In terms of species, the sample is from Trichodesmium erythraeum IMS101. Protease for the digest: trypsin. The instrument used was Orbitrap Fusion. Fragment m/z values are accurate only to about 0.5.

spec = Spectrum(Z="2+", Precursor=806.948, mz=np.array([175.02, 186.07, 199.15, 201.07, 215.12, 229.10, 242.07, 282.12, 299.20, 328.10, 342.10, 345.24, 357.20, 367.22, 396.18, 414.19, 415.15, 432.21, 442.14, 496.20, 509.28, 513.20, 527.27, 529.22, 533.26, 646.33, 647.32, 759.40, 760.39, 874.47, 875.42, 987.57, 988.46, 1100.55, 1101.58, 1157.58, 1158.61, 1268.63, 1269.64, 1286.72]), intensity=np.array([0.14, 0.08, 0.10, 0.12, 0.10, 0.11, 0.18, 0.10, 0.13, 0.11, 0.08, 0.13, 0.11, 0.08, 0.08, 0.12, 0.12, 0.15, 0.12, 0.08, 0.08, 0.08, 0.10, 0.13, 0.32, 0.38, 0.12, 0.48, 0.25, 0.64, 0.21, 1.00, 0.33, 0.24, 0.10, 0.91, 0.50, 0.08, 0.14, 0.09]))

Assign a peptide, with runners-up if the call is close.
VDLQGILDIITQER
ID confidence: 99%

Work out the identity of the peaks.
ion	m/z
y1	175.02
y3	432.21
y4	533.26
y5	646.33
y6	759.40
y7	874.47
y8	987.57
y9	1100.55
y10	1157.58
b2	215.12
b3	328.10
b5	513.20
y3-H2O	414.19
y3-NH3	415.15
y11-NH3	1268.63
b5-NH3	496.20
y5 iso1	647.32
y6 iso1	760.39
y7 iso1	875.42
y8 iso1	988.46
y9 iso1	1101.58
y10 iso1	1158.61

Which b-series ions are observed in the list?
b2, b3 and b5.